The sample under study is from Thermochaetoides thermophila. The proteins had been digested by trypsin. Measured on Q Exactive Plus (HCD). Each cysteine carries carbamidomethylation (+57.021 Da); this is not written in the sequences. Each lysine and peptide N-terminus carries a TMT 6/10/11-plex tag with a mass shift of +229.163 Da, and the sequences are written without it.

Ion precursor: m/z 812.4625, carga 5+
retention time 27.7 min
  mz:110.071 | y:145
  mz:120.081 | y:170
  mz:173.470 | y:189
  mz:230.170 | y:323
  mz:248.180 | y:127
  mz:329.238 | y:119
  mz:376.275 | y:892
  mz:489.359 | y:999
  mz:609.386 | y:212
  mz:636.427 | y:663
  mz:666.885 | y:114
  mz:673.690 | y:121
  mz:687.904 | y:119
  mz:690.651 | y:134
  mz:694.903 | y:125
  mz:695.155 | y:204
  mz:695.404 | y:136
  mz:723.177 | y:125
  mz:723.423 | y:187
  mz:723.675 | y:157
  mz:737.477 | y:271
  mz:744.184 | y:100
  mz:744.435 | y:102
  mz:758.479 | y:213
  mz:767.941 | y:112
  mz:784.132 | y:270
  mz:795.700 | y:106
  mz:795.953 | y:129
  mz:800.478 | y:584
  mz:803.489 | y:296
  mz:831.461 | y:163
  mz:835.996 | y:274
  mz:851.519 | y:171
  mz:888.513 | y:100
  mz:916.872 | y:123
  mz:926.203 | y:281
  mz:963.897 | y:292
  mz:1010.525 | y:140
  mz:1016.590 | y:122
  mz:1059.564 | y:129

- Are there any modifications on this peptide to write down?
  No, there is none to report.

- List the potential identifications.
  VIVFDGKPGIDAHANKPESLLTGCNTFLK 0.99

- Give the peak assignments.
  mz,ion
489.36,y2
376.28,y1
636.43,y3
800.48,b11^2
230.17,cleaved tag
803.49,b5
963.90,b21^3
926.20,b20^3
836.00,b12^2
737.48,y4
784.13,b16^3
609.39,b7^2
851.52,y5
120.08,F immonium
110.07,H immonium
1016.59,b23^3
329.24,b1
888.51,b19^3